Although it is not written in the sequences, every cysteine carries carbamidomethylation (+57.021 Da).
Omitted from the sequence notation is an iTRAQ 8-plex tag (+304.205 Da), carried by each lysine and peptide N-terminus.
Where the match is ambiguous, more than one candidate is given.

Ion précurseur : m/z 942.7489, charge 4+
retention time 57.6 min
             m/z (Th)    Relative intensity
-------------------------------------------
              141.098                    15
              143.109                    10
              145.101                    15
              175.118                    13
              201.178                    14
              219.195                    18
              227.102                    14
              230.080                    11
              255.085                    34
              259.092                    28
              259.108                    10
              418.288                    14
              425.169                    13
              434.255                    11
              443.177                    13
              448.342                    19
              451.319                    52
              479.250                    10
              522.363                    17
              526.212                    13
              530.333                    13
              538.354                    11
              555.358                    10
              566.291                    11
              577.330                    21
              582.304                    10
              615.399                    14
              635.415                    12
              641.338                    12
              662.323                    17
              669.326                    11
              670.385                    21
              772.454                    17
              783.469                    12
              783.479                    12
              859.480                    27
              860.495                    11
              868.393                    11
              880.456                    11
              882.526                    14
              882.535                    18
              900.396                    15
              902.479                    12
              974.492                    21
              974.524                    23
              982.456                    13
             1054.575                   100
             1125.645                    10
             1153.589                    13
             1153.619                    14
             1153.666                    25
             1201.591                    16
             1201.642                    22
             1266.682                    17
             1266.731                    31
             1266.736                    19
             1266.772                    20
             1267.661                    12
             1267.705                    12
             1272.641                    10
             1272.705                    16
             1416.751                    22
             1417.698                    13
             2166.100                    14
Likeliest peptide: LHDLVGDVLPESETENLVSGSANIDSLEELLR [favoured] or LHDLVGDVLPQSETENLVSGSANIDSLEELLR via the M+1 peak [outside chance]
Neutral mass: 3766.966 Da
Annotated peaks for the first candidate: 175.12 -> y1 +R, 530.33 -> y4 +ELL, 772.45 -> y6 +LE, 859.48 -> y7 +S, 974.52 -> y8 +D, 1201.64 -> y10 +NI, 1416.75 -> y13 +GSA, 555.36 -> b2 +LH, 670.39 -> b3 +D, 783.47 -> b4 +L, 882.54 -> b5 +V, 1054.58 -> b7 +GD, 1153.67 -> b8 +V, 577.33 -> b8 2+, 1266.74 -> b9 +L, 2166.10 -> b17, 479.25 -> y8-NH3 2+, 443.18 -> int PESE

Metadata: Source species: Arachis hypogaea. Conditions of this sample: run type: fraction series; material: shell; extract: high-pH reversed-phase peptide fraction; itraq channels: mixed treatment conditions. Cleavage enzyme: trypsin. MS used: TripleTOF 5600.